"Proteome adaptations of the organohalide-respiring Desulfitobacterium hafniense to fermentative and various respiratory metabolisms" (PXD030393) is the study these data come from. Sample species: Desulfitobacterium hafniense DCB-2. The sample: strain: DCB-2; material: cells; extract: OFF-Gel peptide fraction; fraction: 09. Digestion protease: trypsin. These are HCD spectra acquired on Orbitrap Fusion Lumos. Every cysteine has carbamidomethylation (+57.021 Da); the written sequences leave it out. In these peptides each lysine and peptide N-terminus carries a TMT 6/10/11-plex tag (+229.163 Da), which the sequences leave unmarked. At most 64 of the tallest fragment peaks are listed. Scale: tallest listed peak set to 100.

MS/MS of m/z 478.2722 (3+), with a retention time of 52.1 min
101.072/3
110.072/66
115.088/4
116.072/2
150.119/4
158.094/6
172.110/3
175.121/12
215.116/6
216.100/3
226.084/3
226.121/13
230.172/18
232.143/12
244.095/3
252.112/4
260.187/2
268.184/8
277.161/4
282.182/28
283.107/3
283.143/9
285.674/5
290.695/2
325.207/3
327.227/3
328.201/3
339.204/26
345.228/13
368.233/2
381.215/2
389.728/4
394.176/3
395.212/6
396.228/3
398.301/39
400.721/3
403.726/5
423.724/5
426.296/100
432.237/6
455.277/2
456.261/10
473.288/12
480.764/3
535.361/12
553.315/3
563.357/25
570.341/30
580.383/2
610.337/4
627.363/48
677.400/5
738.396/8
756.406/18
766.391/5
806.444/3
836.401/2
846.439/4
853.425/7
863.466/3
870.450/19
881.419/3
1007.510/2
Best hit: PVHNEGPQIGR (prob. 0.99)
Monoisotopic mass: 1431.7786 Da
Mass error: +11.3 ppm
Backbone bonds with an ion: 10 of 10
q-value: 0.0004
Order not fixed by the main ion series: none
Fragment annotation: b2 (426.296); Imm-H (110.072); y6 (627.363); a2 (398.301); y5 (570.341); b3^2 (282.182); b4^2 (339.204); b3 (563.357); y8 (870.450); whole tag (230.172); y7 (756.406); internal PQ (226.121); y3 (345.228); a3 (535.361); y4 (473.288); y1 (175.121); y2 (232.143); y4-17 (456.261); internal GPQ (283.143); y7-18 (738.396); y8-17 (853.425); b6^2 (432.237); b5-17^2 (395.212); y2-17 (215.116); y1-17 (158.094); b5^2 (403.726); y5^2 (285.674); b6-17^2 (423.724); b4 (677.400); internal HN (252.112); y5-17^2 (277.161); b6-17 (846.439); y6-17 (610.337); internal NE (244.095); Imm-Q (101.072); b5 (806.444); b7^2 (480.764); b6 (863.466); b1 (327.227); internal GPQI (396.228); y3-17 (328.201); internal NE-18 (226.084); y5-17 (553.315); internal NE-28 (216.100); y4-18 (455.277); y9 (1007.510)